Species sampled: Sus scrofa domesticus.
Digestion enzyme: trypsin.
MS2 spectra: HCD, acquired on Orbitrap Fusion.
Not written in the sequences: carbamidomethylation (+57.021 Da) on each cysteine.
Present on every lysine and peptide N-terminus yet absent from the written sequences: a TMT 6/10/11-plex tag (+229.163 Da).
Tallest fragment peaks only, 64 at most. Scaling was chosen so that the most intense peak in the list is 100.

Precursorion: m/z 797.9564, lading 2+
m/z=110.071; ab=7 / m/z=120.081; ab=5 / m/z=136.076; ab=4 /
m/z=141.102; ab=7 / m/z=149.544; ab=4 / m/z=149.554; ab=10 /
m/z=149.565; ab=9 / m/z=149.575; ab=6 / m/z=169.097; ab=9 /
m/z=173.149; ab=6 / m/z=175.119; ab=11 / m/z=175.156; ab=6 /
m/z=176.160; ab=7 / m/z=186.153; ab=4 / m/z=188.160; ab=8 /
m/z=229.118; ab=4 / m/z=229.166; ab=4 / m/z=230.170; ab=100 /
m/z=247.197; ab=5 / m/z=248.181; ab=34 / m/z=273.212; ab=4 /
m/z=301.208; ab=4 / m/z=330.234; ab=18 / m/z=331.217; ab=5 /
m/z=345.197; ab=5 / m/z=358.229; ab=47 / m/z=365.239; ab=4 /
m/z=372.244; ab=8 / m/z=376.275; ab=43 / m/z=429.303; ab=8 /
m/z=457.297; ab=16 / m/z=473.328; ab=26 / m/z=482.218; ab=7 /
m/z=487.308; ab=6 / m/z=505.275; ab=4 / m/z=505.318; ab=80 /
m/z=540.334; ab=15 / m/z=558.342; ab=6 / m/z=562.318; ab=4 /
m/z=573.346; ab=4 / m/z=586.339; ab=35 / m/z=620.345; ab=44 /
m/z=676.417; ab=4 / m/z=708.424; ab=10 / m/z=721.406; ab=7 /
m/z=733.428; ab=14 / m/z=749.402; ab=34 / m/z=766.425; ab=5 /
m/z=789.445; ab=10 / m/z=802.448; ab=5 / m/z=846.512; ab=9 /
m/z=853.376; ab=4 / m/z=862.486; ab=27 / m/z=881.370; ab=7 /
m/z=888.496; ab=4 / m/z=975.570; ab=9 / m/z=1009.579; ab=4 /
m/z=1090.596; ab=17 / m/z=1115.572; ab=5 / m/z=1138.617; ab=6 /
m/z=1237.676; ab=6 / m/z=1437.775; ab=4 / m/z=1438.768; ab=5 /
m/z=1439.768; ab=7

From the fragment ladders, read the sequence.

The precursor at m/z 797.9564 with charge 2+ has a neutral mass of 1593.898 Da.

y fragments, read from the C-terminus, starting with one water and one proton (19.018):
y1 376.275: +357.257 = K(+229.16)
y2 505.318: +129.043 = E
y3 620.345: +115.027 = maybe D
y4 733.428: +113.083 = L/I
y5 846.512: +113.084 = L/I
y6 1009.579: +163.067 = Y
y7 1138.617: +129.038 = E
y8 1237.676: +99.059 = V
Delta mass, final y ion to intact peptide (MH+): 357.23 = Q with the terminal +229.16

b-ion ladder, read starting at the N-terminus, from a single proton (1.007):
b1 358.229: +357.222 = Q with the terminal +229.16
b2 457.297: +99.068 = V
b3 586.339: +129.042 = E
b4 749.402: +163.063 = Y
b5 862.486: +113.084 = L/I
b6 975.570: +113.084 = L/I
b7 1090.596: +115.026 = maybe D
Interval from the last b ion to the full peptide (MH+ less H2O): 486.30 = maybe E + K(+229.16); order not shown

Partial sequence: QVEYLL(115.026 Da)EK. Mass does not tell L from I, so L stands for either.

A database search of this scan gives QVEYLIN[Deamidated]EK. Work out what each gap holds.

115.026 = N[Deamidated] (calculated 115.027)
The whole peptide comes to 1593.902 Da, against 1593.898 measured.

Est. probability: 0.99
Marked peaks: 136.076 imm. Y, 229.118 internal VE, 230.170 tag ion, 330.234 a1, 358.229 b1, 376.275 y1, 429.303 a2, 457.297 b2, 487.308 y2-H2O, 505.318 y2, 558.342 a3, 586.339 b3, 620.345 y3, 721.406 a4, 733.428 y4, 749.402 b4, 789.445 precursor-NH3(2+), 846.512 y5, 862.486 b5, 975.570 b6, 1009.579 y6, 1090.596 b7, 1138.617 y7, 1237.676 y8